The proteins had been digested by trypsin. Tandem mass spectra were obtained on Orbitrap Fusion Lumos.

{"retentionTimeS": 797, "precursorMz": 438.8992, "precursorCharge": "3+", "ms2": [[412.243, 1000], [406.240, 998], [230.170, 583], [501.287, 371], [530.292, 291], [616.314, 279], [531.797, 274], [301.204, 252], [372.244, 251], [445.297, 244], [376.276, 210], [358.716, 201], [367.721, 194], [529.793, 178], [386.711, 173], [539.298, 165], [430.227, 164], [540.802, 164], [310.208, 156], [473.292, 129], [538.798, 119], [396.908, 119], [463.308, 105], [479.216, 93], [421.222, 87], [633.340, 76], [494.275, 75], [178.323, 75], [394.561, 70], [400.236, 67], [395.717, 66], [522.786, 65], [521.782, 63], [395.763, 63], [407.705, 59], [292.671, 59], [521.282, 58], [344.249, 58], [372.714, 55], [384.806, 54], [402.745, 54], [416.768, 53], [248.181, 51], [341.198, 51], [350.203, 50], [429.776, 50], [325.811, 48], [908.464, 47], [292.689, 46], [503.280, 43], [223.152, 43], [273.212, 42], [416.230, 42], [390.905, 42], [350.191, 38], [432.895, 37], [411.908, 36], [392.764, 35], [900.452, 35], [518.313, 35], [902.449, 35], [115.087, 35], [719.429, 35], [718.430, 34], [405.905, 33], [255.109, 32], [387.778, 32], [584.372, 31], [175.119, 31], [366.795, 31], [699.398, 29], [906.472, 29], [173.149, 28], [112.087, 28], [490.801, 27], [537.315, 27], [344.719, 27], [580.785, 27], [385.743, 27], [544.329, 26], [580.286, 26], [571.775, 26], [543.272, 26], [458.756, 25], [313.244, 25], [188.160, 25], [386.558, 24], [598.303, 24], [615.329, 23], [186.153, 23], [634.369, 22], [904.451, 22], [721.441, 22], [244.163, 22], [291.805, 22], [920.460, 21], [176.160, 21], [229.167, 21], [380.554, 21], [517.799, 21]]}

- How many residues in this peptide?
  7 residues in total.

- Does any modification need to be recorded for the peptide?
  Yes, namely a TMT 6/10/11-plex tag on the N-terminus, phosphorylation on S6 and a TMT 6/10/11-plex tag on K7.

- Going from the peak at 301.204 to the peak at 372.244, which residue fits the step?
  The spacing of 71.040 matches alanine (A), whose residue mass is 71.037.

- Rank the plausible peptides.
  (tmt)-AAEDRS(ph)K(tmt) (0.99)

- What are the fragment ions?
  112.087 immonium R-NH3 | 223.152 y2-H3PO4²⁺ | 230.170 cleaved tag | 273.212 a1 | 301.204 b1 | 344.249 a2 | 350.191 y3²⁺ | 358.716 y4-H3PO4²⁺ | 372.244 b2 | 376.276 y1 | 386.711 b5²⁺ | 406.240 precursor-H3PO4³⁺ | 407.705 y4²⁺ | 421.222 b6-H3PO4²⁺ | 432.895 precursor-H2O³⁺ | 445.297 y2-H3PO4 | 458.756 y6-H3PO4²⁺ | 473.292 a3 | 501.287 b3 | 543.272 y2 | 598.303 b4-H2O | 616.314 b4

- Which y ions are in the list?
  y1, y2, y3 and y4.

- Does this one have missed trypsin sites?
  1 in total, after R5.

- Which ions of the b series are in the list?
  b1, b2, b3, b4 and b5.